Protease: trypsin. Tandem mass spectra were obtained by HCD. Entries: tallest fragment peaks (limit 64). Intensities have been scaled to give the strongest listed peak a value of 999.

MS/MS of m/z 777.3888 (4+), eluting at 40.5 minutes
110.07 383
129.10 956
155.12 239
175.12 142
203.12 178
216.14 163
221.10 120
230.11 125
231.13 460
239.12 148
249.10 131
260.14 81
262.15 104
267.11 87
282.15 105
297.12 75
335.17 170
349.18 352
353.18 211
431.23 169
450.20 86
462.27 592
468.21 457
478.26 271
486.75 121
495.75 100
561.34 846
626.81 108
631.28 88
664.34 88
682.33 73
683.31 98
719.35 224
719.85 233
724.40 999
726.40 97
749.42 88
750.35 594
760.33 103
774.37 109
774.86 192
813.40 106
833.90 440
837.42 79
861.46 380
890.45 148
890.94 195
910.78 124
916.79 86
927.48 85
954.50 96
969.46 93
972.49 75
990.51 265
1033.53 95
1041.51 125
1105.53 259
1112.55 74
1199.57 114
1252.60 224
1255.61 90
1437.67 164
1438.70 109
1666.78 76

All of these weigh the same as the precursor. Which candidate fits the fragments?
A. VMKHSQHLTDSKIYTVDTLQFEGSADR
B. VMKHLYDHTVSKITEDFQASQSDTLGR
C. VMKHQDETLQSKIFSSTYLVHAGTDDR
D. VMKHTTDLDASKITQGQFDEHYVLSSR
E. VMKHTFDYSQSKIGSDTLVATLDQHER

The answer is D, VMKHTTDLDASKITQGQFDEHYVLSSR. Matched b and y ions stand at 5 for A, 3 for B, 4 for C, 28 for D and 6 for E.

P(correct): 99%
Peak assignments: 110.07 [imm(H)], 175.12 [y1], 203.12 [a2], 216.14 [internal-SK], 221.10 [internal-HT-H2O], 230.11 [internal-TQ], 239.12 [internal-HT], 249.10 [internal-EH-H2O], 260.14 [internal-MK], 262.15 [y2], 267.11 [internal-EH], 349.18 [y3], 431.23 [y7^2], 462.27 [y4], 478.26 [b4-H2O], 486.75 [y8-H2O^2], 495.75 [y8^2], 561.34 [y5], 626.81 [y10^2], 664.34 [b12^2], 682.33 [y11-NH3^2], 719.35 [y12^2], 719.85 [y12^2 M+1], 724.40 [y6], 774.37 [y13-H2O^2], 774.86 [y13-NH3^2], 813.40 [b7], 833.90 [y14^2], 837.42 [y22^3], 861.46 [y7], 890.45 [y15^2], 890.94 [y15^2 M+1], 916.79 [y24^3], 954.50 [y16^2], 972.49 [y8-H2O], 990.51 [y8], 1033.53 [y18^2], 1041.51 [b9], 1105.53 [y9], 1112.55 [b10], 1199.57 [b11], 1252.60 [y10], 1255.61 [y22^2], 1437.67 [y12], 1666.78 [y14]